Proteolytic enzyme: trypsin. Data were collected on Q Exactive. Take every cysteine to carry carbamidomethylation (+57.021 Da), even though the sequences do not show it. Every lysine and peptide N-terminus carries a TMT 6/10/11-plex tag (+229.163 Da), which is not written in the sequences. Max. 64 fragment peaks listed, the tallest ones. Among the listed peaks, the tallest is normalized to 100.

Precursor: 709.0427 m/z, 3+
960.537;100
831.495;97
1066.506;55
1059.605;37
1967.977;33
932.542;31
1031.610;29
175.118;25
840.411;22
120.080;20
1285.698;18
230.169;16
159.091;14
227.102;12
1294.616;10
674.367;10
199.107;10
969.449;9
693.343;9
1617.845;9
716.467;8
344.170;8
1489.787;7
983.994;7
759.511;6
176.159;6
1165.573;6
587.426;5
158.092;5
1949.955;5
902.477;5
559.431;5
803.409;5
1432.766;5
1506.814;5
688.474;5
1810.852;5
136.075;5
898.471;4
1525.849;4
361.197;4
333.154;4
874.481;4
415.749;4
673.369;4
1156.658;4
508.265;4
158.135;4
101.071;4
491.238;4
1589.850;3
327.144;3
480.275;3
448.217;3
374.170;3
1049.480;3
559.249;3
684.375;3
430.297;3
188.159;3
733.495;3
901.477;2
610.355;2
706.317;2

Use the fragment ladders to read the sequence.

Precursor m/z 709.0427, charge 3+, neutral mass 2124.106 Da.

y fragments, read from the C-terminus, starting with one water and one proton (19.018):
y1 175.118: +156.100 = R
y2 361.197: +186.079 = W
y3 508.265: +147.068 = F
y5 693.343: +185.078 = maybe A + N, or G + Q; order not shown
y6 840.411: +147.068 = F
y7 969.449: +129.038 = E
y8 1066.506: +97.057 = P
y9 1165.573: +99.067 = V
y10 1294.616: +129.043 = E
Remaining mass between the last y ion and MH+: 830.50 = a gap of unknown composition

The b ladder begins at 1.007 (a proton) and is read from the N-terminus:
b1 587.426: +586.419 = K(+229.16) with the terminal +229.16
b2 716.467: +129.041 = E
b3 831.495: +115.028 = D
b4 960.537: +129.042 = E
b5 1059.605: +99.068 = V
b6 1156.658: +97.053 = P
b7 1285.698: +129.040 = E
b8 1432.766: +147.068 = F
b9 1489.787: +57.021 = G
b10 1617.845: +128.058 = Q
MH+ minus water minus the last b ion: 489.26 = a gap of unknown composition

With a calculated mass of 2124.105 Da, KEDEVPEFGQFWR is the matched peptide.

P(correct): 99%
Peak annotations: 960.537: b4+, 831.495: b3+, 1066.506: y8+, 1059.605: b5+, 932.542: a4+, 1031.610: a5+, 175.118: y1+, 840.411: y6+, 120.080: imm F, 1285.698: b7+, 230.169: intact tag, 159.091: imm W, 227.102: internal PE, 1294.616: y10+, 199.107: internal PE-CO, 969.449: y7+, 693.343: y5+, 1617.845: b10+, 716.467: b2+, 344.170: y2-NH3+, 1489.787: b9+, 1165.573: y9+, 587.426: b1+, 158.092: y1-NH3+, 559.431: a1+, 1432.766: b8+, 688.474: a2+, 361.197: y2+, 333.154: internal FGQ, 1156.658: b6+, 508.265: y3+, 101.071: imm Q, 491.238: y3-NH3+, 1589.850: a10+, 374.170: internal PEF, 1049.480: y8-NH3+, 559.249: internal PEFGQ, 706.317: internal PEFGQF